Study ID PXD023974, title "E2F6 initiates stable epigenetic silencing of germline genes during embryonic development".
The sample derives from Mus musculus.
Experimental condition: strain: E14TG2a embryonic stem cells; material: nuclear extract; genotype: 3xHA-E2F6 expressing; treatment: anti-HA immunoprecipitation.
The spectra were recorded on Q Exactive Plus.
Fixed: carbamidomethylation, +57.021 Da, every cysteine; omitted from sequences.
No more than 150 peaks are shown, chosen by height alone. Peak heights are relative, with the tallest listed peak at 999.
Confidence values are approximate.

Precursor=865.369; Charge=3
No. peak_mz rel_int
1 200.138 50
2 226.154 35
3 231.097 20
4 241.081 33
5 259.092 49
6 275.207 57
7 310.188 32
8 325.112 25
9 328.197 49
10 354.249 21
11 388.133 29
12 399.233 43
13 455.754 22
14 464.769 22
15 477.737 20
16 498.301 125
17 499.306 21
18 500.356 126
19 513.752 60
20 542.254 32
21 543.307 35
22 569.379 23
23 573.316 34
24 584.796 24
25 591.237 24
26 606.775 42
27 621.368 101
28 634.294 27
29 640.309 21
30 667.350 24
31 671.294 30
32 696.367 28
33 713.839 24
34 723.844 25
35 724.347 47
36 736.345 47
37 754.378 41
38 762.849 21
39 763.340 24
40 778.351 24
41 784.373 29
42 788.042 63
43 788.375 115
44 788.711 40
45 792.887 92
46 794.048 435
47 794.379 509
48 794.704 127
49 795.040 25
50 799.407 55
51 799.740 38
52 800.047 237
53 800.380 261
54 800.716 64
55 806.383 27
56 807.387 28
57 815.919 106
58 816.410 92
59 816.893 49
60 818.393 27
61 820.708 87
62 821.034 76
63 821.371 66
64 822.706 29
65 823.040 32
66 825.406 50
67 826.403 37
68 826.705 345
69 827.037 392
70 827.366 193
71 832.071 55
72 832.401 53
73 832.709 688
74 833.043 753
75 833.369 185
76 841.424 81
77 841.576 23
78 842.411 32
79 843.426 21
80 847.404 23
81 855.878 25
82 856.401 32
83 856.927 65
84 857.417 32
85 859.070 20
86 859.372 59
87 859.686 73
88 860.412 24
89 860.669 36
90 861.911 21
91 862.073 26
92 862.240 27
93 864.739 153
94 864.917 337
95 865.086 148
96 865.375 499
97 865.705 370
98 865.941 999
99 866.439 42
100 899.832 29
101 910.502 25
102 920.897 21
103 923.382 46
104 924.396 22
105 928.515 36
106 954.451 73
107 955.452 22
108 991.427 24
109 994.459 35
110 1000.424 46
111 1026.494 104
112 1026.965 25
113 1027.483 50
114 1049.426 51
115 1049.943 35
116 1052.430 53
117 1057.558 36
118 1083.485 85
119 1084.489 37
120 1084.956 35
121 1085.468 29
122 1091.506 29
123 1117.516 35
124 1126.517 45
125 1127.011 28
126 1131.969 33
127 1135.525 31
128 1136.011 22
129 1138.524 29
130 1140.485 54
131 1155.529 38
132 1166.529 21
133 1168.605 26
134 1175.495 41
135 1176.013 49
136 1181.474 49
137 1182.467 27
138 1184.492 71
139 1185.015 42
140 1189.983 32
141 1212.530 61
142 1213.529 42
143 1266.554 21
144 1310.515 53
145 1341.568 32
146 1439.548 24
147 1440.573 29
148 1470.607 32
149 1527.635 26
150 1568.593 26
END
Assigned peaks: y2 at 275.207 | y4 at 500.356 | y5 at 667.350 | y6 at 754.378 | y7 at 841.424 | y9 at 1026.494 | y9^2 at 513.752 | y10 at 1155.529 | b2 at 200.138 | b3 at 328.197 | b4 at 399.233 | b5 at 498.301 | b8 at 923.382 | b9 at 1052.430 | b10 at 1181.474 | b10^2 at 591.237 | b11 at 1310.515 | b12 at 1439.548 | b13 at 1568.593 | y5-H3PO4 at 569.379 | y9-H3PO4 at 928.515 | y9-H3PO4^2 at 464.769 | y10-H3PO4 at 1057.558 | y11-H2O at 1266.554 | y19-H3PO4^2 at 1084.956 | b3-H2O at 310.188 | b7-H3PO4 at 696.367 | b8-H3PO4 at 825.406 | b9-H3PO4 at 954.451 | b10-H3PO4 at 1083.485 | b10-H3PO4^2 at 542.254 | b11-H3PO4 at 1212.530 | b11-H3PO4^2 at 606.775 | b12-H3PO4 at 1341.568 | b12-H3PO4^2 at 671.294 | b13-H3PO4 at 1470.607 | b14-H3PO4 at 1527.635 | b21-H3PO4^2 at 1175.495 | prec-H3PO4^3 at 832.709 | prec-H2O^3 at 859.372 | prec-NH3^3 at 859.686 | prec^3 at 865.375 | internal PK at 226.154 | internal EE-CO at 231.097 | internal EE-H2O at 241.081 | internal EE at 259.092 | internal PKK at 354.249 | internal EEE at 388.133 | b5 iso1 at 499.306 | b8-H3PO4 iso1 at 826.403 | prec-H3PO4^3 iso1 at 833.043 | prec-H3PO4^3 iso2 at 833.369 | prec^3 iso1 at 865.705 | b8 iso1 at 924.396 | b9-H3PO4 iso1 at 955.452 | y9 iso1 at 1027.483 | b10-H3PO4 iso1 at 1084.489 | y19-H3PO4^2 iso1 at 1085.468 | b21-H3PO4^2 iso1 at 1176.013 | b10 iso1 at 1182.467 | b11-H3PO4 iso1 at 1213.529 | b12 iso1 at 1440.573
ID: KAQAVS[+79.9663]EEEEEEEGQSSS[+79.9663]PKKK (90%); KAQAVS[+79.9663]EEEEEEEGQSS[+79.9663]SPKKK (5%)
The peaks do not settle the modification site.
Molecular formula: C99H166N28O49P2; Monoisotopic mass: 2593.0834 Da; Intensity explained: 41%; Protein match: ATP-dependent RNA helicase DDX24 (Ddx24, Q9ESV0); Residues: 75-96; Neutral mass: 2593.085 Da; Residues the ladder does not order: K1-A2, S6-E8, G14-Q15, P19-K20